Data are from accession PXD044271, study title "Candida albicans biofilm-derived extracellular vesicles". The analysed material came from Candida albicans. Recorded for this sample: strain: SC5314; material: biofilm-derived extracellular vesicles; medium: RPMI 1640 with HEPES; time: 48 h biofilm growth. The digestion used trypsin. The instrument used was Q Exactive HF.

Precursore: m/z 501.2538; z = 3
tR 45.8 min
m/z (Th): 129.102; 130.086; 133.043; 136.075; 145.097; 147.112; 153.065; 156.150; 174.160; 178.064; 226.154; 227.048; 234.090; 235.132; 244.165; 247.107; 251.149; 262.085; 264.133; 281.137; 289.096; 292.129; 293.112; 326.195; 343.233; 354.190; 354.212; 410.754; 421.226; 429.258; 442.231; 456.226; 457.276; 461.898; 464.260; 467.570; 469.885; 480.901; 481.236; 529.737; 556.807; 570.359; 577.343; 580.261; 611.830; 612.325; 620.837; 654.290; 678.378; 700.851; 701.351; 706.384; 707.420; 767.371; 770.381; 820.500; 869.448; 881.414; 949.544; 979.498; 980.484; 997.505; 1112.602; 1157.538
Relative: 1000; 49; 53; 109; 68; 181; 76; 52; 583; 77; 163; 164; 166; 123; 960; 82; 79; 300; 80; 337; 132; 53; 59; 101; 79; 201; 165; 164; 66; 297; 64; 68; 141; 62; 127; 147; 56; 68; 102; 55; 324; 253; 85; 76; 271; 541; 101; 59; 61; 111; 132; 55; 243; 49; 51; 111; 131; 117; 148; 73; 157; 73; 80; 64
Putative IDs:
  TC[+57.0215]QYELHINVPK, probability 99%
Modified residues: carbamidomethylation on C2 | Monoisotopic mass: 1500.7395 Da | Error: +0.0 ppm | Intensity explained: 64% | Bonds covered: 11 of 11 | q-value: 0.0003 | Protein match: Protein OS-9 homolog (YOS9, Q5ACR4) | Species: Candida albicans | Neutral mass: 1500.740 Da | Order not shown by the fragments: none
Fragment annotation:
129.10: y1-H2O
130.09: y1-NH3
133.04: Imm-C(cam)
136.08: Imm-Y
147.11: y1
226.15: y2-H2O
234.09: a2
244.17: y2
251.15: int. LH
262.09: b2
264.13: int. QY-CO
289.10: int. C[+57.0215]Q
292.13: int. QY
293.11: int. YE
343.23: y3
354.21: y6^2
410.75: y7^2
457.28: y4
464.26: int. HINV
467.57: y11^3
556.81: y9^2
570.36: y5
580.26: b9^2
611.83: y10-H2O^2
612.33: y10-NH3^2
620.84: y10^2
700.85: y11^2
701.35: y11^2 M+1
707.42: y6
820.50: y7
949.54: y8
1112.60: y9